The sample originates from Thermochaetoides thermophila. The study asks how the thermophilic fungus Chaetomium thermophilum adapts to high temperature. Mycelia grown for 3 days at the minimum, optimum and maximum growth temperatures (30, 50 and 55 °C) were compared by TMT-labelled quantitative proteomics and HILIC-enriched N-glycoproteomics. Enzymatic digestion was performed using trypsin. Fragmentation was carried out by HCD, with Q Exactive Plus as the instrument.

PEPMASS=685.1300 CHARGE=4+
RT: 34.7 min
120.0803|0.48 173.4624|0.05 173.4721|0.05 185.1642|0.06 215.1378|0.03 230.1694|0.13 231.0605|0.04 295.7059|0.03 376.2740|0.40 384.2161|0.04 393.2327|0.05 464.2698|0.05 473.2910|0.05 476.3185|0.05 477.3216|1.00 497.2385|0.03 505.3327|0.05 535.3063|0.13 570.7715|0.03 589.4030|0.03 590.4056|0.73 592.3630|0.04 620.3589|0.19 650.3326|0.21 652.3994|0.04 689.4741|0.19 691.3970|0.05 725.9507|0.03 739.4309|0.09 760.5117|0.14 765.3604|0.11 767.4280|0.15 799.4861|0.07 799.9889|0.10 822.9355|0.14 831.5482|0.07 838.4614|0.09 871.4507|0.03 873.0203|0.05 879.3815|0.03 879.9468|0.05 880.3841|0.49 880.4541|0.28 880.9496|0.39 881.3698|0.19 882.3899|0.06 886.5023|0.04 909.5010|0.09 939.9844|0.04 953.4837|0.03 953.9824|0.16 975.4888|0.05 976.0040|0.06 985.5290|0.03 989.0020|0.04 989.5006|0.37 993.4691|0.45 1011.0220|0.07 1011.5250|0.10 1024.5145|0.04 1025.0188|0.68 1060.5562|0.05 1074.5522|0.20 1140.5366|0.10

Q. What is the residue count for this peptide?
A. It has 18 residues.

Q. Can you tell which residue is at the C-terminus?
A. The residue is lysine (K).

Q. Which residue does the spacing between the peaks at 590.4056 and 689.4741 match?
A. A difference of 99.0685 is observed; it matches valine (V), residue mass 99.0684.

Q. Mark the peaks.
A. y1 (376.2740) | y2 (477.3216) | y3 (590.4056) | y3^2 (295.7059) | y4 (689.4741) | y5 (760.5117) | y6 (831.5482) | y9^2 (725.9507) | y10^2 (799.4861) | y11^2 (873.0203) | b1 (393.2327) | b2 (464.2698) | b3 (535.3063) | b4 (650.3326) | b5 (765.3604) | b6 (880.3841) | b7 (993.4691) | b8 (1140.5366) | b10^2 (822.9355) | b11^2 (880.4541) | b12^2 (953.9824) | b13^2 (989.5006) | b14^2 (1025.0188) | b15^2 (1074.5522) | b11-H2O^2 (871.4507) | int(IT) (215.1378) | int(DN[+0.9840]) (231.0605) | int(K[+229.1629]D) (473.2910) | int(FK[+229.1629]) (505.3327) | int(FK[+229.1629]D) (620.3589) | int(FFK[+229.1629]) (652.3994) | int(K[+229.1629]DFA) (691.3970) | int(FFK[+229.1629]D) (767.4280) | imm(F) (120.0803) | intact tag (230.1694) | y10^2 13C (799.9889) | b11^2 13C (880.9496)

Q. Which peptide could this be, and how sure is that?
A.
  [+229.1629]-YAADN[+0.9840]DLFFK[+229.1629]DFAAVITK[+229.1629] | 99%